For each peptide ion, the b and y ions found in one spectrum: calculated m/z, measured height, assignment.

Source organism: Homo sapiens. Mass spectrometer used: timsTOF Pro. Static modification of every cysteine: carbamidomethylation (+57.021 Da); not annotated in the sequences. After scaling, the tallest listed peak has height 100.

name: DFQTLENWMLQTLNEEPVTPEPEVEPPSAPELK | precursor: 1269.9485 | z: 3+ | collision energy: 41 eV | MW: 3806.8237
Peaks
646.840[100] = y12^2+
1201.602[79] = y22^2+
1094.536[56] = y20^2+
759.888[56] = y14^2+
810.412[55] = y15^2+
838.467[37] = y8
908.472[34] = y17^2+
1518.769[32] = y14
1165.498[29] = b9
967.509[25] = y9

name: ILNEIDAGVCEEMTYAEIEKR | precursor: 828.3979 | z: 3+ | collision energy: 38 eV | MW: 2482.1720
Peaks
893.411[100] = y15^2+
745.420[70] = y6
470.261[67] = b4
570.790[58] = y9^2+
908.484[52] = y7
1009.531[52] = y8
950.924[51] = y16^2+
227.175[48] = b2
674.383[47] = y5
1071.988[42] = y18^2+
779.847[41] = y12^2+
432.257[41] = y3
341.218[36] = b3
857.892[35] = y14^2+
769.409[34] = b7
829.382[32] = y13^2+
635.311[32] = y10^2+
698.372[31] = b6
545.341[29] = y4
1214.572[29] = b11
1269.614[27] = y10
1140.572[26] = y9
1129.009[25] = y19^2+
1007.466[20] = y17^2+
1398.657[20] = y11
1558.688[12] = y12
583.345[9] = b5
1185.551[9] = y20^2+

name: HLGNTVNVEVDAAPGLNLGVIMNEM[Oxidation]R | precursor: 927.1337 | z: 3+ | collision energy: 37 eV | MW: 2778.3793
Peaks
908.433[100] = y7
730.373[97] = y13^2+
625.312[93] = b12^2+
936.484[93] = b19^2+
589.794[67] = b11^2+
1022.514[63] = y19^2+
835.442[61] = b8
696.280[59] = y5
964.485[50] = b9
736.374[49] = b7
965.454[41] = y8
1474.729[39] = b15
1320.654[28] = b13
809.364[26] = y6

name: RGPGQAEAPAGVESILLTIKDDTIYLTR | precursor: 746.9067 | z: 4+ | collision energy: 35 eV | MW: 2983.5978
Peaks
767.405[100] = b16^2+
552.314[94] = y4
696.342[91] = b7
883.009[89] = y15^2+
726.409[87] = y12^2+
665.398[80] = y5
766.446[73] = y6
384.193[71] = b8^2+
1109.620[66] = y20^2+
496.263[65] = b5
1124.595[63] = y9
947.530[59] = y16^2+
567.300[56] = b6
992.491[55] = b11
1145.139[55] = y21^2+
1110.087[55] = b22^2+
839.493[54] = y14^2+
1025.575[54] = y18^2+
1061.094[52] = y19^2+
874.471[51] = b18^2+
996.500[50] = y8
782.951[47] = y13^2+
767.379[46] = b8
1245.178[41] = y23^2+
1091.559[40] = b12
610.805[38] = b13^2+
1338.726[33] = y11
284.154[31] = b6^2+
881.473[30] = y7
935.469[30] = b10
562.801[6] = y9^2+